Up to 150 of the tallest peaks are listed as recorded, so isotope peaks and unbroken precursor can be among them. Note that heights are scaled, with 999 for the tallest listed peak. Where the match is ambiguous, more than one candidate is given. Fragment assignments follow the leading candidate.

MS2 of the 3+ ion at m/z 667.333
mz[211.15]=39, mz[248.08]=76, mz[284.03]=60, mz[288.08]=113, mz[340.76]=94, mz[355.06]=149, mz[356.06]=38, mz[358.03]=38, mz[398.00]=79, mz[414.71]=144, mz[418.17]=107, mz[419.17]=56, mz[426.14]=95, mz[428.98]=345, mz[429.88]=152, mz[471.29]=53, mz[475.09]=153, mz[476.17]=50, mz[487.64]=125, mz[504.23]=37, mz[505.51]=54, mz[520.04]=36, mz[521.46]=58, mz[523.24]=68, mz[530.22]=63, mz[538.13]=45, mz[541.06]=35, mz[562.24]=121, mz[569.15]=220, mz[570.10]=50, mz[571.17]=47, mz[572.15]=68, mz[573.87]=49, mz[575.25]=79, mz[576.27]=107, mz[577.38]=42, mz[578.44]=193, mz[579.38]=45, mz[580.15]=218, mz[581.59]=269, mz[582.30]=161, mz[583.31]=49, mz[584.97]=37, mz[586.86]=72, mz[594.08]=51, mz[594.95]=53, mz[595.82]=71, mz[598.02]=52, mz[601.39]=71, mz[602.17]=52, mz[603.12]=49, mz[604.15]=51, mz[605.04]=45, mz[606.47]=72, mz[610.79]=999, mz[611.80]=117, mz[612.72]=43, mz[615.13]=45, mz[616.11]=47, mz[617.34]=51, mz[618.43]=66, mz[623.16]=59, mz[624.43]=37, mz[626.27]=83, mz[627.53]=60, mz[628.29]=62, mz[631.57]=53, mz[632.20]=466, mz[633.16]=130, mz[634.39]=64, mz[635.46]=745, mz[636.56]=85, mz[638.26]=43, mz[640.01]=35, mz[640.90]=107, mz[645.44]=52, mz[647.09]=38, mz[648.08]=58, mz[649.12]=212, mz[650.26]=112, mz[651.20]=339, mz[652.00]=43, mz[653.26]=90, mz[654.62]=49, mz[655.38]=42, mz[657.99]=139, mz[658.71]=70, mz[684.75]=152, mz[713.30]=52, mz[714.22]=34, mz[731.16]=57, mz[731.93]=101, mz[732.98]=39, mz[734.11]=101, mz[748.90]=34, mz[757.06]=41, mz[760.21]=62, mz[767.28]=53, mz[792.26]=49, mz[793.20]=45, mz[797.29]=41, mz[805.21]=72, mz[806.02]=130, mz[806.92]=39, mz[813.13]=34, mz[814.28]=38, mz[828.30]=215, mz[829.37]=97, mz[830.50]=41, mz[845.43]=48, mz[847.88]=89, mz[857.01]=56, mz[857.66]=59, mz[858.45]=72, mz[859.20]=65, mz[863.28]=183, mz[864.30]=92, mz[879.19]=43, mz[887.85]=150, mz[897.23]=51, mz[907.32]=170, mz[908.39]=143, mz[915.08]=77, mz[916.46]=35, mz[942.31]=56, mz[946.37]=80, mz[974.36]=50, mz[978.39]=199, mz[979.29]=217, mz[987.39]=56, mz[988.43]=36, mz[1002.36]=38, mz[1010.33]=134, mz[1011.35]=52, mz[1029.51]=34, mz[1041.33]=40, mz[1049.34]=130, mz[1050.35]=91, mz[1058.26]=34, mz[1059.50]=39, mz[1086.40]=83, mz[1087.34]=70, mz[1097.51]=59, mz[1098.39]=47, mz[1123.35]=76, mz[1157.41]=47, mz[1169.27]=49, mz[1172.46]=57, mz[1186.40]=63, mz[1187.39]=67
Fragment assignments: 288.08 [y2], 504.23 [y4], 575.25 [y5], 632.20 [y6], 828.30 [y8], 414.71 [y8++], 731.93 [y13++], 580.15 [y15+++], 767.28 [b6], 1172.46 [b9], 635.46 [b10++], 684.75 [b11++], 626.27 [b10-H2O++], 847.88 [b15-H2O++], 633.16 [y6 M+1], 829.37 [y8 M+1]
Proposed sequence: FDKFNDKYNPVGASELR
Probability correct: 99%
Modifications: none
Chemical formula: C90H134N24O28
Calculated mass: 1998.9799 Da
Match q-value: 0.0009
Precursor neutral mass: 1998.977 Da

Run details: Digestion was done with trypsin. The technique used to fragment the peptides was CID. Fragments were measured at unit resolution, so match them within 0.5 m/z.